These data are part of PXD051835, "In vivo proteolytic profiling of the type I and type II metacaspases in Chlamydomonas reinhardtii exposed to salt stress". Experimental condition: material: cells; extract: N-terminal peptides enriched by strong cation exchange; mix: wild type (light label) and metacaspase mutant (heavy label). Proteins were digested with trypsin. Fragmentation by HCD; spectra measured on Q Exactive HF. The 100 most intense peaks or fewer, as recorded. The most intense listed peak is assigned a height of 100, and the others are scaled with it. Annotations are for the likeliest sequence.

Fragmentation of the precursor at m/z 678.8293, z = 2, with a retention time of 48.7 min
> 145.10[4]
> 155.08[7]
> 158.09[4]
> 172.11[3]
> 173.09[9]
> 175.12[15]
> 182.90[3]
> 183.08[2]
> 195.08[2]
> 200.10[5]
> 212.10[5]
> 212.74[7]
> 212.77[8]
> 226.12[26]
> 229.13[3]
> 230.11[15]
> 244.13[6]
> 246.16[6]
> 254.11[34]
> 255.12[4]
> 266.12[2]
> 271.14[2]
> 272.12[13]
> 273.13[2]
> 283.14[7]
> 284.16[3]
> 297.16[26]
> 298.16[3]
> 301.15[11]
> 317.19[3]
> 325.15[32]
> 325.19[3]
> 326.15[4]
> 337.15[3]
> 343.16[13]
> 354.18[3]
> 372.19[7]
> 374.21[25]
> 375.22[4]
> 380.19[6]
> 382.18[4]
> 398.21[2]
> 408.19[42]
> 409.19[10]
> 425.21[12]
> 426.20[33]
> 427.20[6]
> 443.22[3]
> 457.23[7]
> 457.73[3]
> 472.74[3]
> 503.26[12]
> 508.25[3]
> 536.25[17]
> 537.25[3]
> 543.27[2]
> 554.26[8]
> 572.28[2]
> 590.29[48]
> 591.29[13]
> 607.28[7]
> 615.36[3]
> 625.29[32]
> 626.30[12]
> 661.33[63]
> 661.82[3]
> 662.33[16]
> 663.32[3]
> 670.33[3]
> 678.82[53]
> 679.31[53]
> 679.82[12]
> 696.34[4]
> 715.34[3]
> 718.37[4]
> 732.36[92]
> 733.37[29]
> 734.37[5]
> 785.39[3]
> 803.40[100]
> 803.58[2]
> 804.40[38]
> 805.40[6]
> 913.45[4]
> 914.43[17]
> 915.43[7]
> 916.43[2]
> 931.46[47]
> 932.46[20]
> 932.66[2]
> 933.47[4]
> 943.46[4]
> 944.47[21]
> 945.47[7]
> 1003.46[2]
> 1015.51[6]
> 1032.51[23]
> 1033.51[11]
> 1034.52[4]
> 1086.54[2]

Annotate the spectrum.
145.10 (int AT-CO); 155.08 (a2); 158.09 (y1-NH3); 172.11 (int QA-CO); 173.09 (int AT); 175.12 (y1); 183.08 (b2); 200.10 (int QA); 212.10 (int TQ-H2O); 226.12 (a3); 229.13 (y2-NH3); 230.11 (int TQ); 244.13 (int AAT); 246.16 (y2); 254.11 (b3); 255.12 (b3 isotope); 271.14 (int QAA); 283.14 (int ATQ-H2O); 297.16 (a4); 298.16 (a4 isotope); 301.15 (int ATQ); 317.19 (y3); 325.15 (b4); 326.15 (b4 isotope); 372.19 (int AATQ); 374.21 (y4); 375.22 (y4 isotope); 398.21 (a5); 408.19 (b5-H2O); 409.19 (b5-H2O isotope); 426.20 (b5); 427.20 (b5 isotope); 457.23 (y10-H2O++); 457.73 (y10-H2O++ isotope); 503.26 (y5); 508.25 (y11-NH3++); 536.25 (b6-H2O); 537.25 (b6-H2O isotope); 543.27 (y12-H2O++); 554.26 (b6); 572.28 (y6-H2O); 590.29 (y6); 591.29 (y6 isotope); 607.28 (b7-H2O); 625.29 (b7); 626.30 (b7 isotope); 661.33 (y7); 662.33 (y7 isotope); 696.34 (b8); 715.34 (y8-NH3); 732.36 (y8); 733.37 (y8 isotope); 734.37 (y8 2nd isotope); 785.39 (y9-H2O); 803.40 (y9); 804.40 (y9 isotope); 805.40 (y9 2nd isotope); 913.45 (y10-H2O); 914.43 (y10-NH3); 915.43 (y10-NH3 isotope); 916.43 (y10-NH3 2nd isotope); 931.46 (y10); 932.46 (y10 isotope); 933.47 (y10 2nd isotope); 1032.51 (y11); 1033.51 (y11 isotope); 1034.52 (y11 2nd isotope)

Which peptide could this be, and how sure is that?
[Gln->pyro-Glu]-QAAATQAAASEGAAR
Reliability: very high, 99%

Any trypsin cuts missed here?
No site was missed.